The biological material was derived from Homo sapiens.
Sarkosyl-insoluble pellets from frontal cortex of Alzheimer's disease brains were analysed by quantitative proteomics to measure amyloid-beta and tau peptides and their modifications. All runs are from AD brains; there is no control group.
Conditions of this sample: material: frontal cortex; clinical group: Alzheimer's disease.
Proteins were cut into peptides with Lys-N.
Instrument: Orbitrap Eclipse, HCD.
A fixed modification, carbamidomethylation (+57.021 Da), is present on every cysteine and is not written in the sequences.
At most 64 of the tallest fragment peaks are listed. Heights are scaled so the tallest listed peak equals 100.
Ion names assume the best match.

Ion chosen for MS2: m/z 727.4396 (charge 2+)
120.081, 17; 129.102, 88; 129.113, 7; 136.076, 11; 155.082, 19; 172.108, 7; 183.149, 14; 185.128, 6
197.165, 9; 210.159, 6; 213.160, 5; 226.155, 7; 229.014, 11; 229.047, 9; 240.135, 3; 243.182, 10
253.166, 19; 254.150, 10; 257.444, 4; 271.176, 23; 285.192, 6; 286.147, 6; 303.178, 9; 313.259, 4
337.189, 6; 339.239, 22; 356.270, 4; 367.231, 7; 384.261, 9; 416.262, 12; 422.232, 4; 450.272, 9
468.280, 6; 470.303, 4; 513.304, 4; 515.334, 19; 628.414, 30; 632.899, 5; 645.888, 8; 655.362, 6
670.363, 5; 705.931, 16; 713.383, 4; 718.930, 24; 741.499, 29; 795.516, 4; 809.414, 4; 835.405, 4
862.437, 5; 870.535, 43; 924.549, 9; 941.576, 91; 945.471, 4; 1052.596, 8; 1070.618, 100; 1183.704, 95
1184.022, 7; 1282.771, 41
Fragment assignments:
129.113  immonium R
172.108  b1
213.160  int VL
243.182  a2
253.166  b2-H2O
254.150  b2-NH3
271.176  b2
303.178  y2
356.270  a3
367.231  b3-NH3
384.261  b3
416.262  y3
513.304  b4
515.334  y4
628.414  y5
645.888  b11-NH3++
713.383  b6
718.930  p-NH3++
741.499  y6
870.535  y7
924.549  y8-NH3
941.576  y8
1070.618  y9
1183.704  y10
1282.771  y11
First choice: (carb)-KVLEAELLVLRQ
Confidence: probable
Mods: carbamylation on the N-terminus
Monoisotopic mass: 1452.8664 Da
Precursor error: -1.2 ppm
Matched intensity: 65%
Bonds covered: 10 of 11
Protein: Neurofilament light polypeptide (NEFL, P07196)
Location: 116-127